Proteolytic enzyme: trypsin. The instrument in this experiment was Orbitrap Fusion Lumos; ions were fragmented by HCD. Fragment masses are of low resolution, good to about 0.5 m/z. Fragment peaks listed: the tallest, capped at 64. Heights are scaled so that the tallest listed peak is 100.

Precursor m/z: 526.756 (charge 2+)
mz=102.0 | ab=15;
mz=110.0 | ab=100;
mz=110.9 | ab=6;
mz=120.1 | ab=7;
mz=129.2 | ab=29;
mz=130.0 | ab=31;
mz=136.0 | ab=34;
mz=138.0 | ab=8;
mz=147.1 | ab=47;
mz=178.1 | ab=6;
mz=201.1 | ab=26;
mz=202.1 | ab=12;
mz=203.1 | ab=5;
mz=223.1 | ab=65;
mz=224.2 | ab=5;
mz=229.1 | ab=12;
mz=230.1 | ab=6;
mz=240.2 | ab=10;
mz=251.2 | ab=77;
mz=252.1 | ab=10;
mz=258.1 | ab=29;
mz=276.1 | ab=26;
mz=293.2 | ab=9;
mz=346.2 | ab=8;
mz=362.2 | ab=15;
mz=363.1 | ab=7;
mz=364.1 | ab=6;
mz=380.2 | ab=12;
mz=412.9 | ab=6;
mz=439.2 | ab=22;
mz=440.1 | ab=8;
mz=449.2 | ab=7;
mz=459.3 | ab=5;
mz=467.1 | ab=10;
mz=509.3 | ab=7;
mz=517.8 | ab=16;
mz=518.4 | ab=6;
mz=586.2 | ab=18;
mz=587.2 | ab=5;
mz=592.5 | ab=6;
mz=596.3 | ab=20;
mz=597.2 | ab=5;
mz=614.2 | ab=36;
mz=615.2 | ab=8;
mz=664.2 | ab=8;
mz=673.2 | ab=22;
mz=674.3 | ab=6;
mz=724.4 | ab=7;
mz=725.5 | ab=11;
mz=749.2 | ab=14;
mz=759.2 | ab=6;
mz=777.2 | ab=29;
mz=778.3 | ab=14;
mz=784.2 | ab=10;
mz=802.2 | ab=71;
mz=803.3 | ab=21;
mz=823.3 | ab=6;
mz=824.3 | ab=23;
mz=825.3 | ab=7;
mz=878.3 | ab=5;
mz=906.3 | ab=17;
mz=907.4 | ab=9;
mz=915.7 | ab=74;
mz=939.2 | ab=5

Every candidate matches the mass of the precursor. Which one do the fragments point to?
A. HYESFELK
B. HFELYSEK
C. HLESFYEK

HLESFYEK, option C.

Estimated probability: 0.99
Fragment annotation: 120.1 (imm(F)) | 130.0 (y1-NH3+) | 136.0 (imm(Y)) | 147.1 (y1+) | 223.1 (a2+) | 251.2 (b2+) | 258.1 (y2-H2O+) | 276.1 (y2+) | 362.2 (b3-H2O+) | 380.2 (b3+) | 439.2 (y3+) | 440.1 (y3+ M+1) | 467.1 (b4+) | 517.8 (parent-H2O++) | 586.2 (y4+) | 587.2 (y4+ M+1) | 596.3 (b5-H2O+) | 614.2 (b5+) | 615.2 (b5+ M+1) | 673.2 (y5+) | 674.3 (y5+ M+1) | 759.2 (b6-H2O+) | 777.2 (b6+) | 778.3 (b6+ M+1) | 784.2 (y6-H2O+) | 802.2 (y6+) | 803.3 (y6+ M+1) | 878.3 (a7+) | 906.3 (b7+) | 907.4 (b7+ M+1)